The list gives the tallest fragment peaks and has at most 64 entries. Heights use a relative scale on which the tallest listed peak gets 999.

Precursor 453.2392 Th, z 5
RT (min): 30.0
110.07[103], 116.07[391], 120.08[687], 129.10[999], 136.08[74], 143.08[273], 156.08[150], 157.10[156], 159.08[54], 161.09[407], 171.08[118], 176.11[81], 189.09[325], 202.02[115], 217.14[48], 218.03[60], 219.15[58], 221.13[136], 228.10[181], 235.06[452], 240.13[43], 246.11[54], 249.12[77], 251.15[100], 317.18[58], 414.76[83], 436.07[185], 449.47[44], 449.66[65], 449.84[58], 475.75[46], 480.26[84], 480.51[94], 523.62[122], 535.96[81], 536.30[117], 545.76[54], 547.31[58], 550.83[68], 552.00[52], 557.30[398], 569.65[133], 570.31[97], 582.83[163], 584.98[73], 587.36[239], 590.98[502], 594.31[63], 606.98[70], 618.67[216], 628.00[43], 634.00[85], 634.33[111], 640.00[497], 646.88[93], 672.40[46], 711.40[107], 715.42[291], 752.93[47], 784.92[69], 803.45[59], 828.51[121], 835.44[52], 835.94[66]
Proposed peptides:
1. STGVFTTM[+15.9949]EKAGAHLQGGAKRV (near certain)
PTMs: oxidation on M8; Elemental formula: C96H160N30O31S; Error: +0.4 ppm; Share of listed intensity explained: 64%; Bond coverage: 13 of 21; Protein match: Glyceraldehyde-3-phosphate dehydrogenase (GAPDH, P04406); Species: Homo sapiens; Order not shown by the fragments: S1-T2, G12-H14, G17-V22
Peak annotations: 129.10 (int. GV-CO), 120.08 (imm F), 590.98 (y17(3+)), 640.00 (y18(3+)), 161.09 (a2), 557.30 (y16(3+)), 189.09 (b2), 715.42 (y7), 587.36 (y6), 228.10 (b3-H2O), 582.83 (y12(2+)), 157.10 (int. GV), 221.13 (int. FT-CO), 523.62 (y15(3+)), 828.51 (y8), 171.08 (b2-H2O), 711.40 (y14(2+)), 110.07 (imm H), 251.15 (int. HL), 646.88 (y13(2+)), 414.76 (y8(2+)), 249.12 (int. FT), 784.92 (y15(2+)), 835.94 (y16(2+) 13C), 803.45 (y16-CH4SO(2+)), 449.84 (p-NH3(5+)), 547.31 (y11(2+)), 246.11 (b3), 159.08 (int. TG), 835.44 (y16(2+)), 752.93 (y15-CH4SO(2+))

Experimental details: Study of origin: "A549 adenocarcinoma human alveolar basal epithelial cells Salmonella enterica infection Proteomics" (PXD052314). The study's record names Escherichia coli and Homo sapiens. Note that the peptides were measured with no protease digestion. Peptides were fragmented with HCD and the spectra were recorded on Orbitrap Exploris 480.